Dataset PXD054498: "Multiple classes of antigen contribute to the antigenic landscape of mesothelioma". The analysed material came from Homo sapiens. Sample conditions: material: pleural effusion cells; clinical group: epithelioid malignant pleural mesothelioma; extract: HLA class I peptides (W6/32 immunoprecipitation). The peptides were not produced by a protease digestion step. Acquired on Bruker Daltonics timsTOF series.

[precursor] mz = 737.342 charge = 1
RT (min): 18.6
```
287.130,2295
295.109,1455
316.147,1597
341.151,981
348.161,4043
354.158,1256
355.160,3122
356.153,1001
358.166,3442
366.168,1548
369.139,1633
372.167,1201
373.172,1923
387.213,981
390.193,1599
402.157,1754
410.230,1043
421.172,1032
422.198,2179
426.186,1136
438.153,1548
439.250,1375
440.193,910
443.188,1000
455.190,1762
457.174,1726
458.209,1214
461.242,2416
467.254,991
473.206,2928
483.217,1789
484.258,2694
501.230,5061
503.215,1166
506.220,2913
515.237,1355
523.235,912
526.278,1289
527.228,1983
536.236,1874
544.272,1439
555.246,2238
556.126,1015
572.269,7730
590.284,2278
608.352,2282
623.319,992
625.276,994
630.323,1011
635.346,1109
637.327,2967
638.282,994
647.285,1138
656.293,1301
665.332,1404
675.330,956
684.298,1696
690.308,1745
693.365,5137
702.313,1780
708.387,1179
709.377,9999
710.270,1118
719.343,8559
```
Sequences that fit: {"DVTGQAF": "90%"}
Elemental formula: C32H48N8O12 | Calculated monoisotopic mass: 736.3392 Da | Backbone bonds with an ion: 5 of 6 | Measured neutral mass: 736.335 Da | Order not shown by the fragments: D1-V2
Peak annotations: internal TGQ = 287.130; b3+ = 316.147; b4-H2O+ = 355.160; internal TGQA = 358.166; b4+ = 373.172; y4+ = 422.198; b5-H2O+ = 483.217; b5+ = 501.230; y5-NH3+ = 506.220; y5+ = 523.235; a6+ = 544.272; b6-NH3+ = 555.246; b6+ = 572.269; precursor-H2O+ = 719.343